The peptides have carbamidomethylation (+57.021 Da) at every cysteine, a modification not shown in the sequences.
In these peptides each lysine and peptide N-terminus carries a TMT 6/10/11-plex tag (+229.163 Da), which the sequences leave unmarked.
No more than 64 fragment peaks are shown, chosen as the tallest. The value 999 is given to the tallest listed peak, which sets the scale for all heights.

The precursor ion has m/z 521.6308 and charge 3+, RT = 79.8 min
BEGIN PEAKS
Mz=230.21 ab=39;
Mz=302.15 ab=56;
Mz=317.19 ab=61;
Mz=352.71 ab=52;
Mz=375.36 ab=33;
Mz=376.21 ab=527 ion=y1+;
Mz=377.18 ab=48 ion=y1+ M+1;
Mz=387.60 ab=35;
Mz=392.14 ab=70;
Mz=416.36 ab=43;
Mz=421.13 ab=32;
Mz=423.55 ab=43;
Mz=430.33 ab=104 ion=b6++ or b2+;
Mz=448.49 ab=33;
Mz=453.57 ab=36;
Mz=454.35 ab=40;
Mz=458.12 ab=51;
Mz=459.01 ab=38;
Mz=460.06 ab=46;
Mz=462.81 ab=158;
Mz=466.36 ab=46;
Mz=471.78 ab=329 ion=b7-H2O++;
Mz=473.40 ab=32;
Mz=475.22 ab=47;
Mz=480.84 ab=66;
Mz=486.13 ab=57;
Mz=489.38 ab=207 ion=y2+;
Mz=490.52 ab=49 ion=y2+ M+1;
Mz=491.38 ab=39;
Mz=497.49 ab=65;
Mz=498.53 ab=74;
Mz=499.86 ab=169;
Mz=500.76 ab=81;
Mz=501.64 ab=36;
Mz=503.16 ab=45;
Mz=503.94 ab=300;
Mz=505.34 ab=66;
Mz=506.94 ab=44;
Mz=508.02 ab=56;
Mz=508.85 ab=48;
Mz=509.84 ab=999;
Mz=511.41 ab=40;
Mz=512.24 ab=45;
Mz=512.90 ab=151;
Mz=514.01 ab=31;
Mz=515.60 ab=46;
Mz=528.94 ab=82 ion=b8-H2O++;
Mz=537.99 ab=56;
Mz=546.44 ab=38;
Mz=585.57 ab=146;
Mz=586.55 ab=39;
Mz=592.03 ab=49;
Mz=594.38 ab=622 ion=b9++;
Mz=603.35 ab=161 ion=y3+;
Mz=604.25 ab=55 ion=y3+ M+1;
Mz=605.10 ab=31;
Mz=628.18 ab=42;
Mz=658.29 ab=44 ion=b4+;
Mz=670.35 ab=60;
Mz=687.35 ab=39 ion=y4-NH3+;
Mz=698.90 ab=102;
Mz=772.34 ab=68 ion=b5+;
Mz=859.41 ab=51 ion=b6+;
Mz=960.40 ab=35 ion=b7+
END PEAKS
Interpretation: EALDNSTNLK (99%)
Modified residues: only the fixed ones
Chemical formula: C61[13C]8H117N15[15N]2O23
Calculated monoisotopic mass: 1561.8717 Da
Backbone bonds with an ion: 6 of 9
Species: Mus musculus
Observed mass: 1561.871 Da
Stretches of unproven order: E1-D4

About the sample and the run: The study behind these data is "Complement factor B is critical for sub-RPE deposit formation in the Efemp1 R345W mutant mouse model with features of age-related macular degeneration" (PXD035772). Organism: Mus musculus. Digestion was done with trypsin. MS/MS on Orbitrap Fusion Lumos, fragmentation by CID. Fragment m/z values are accurate only to about 0.5.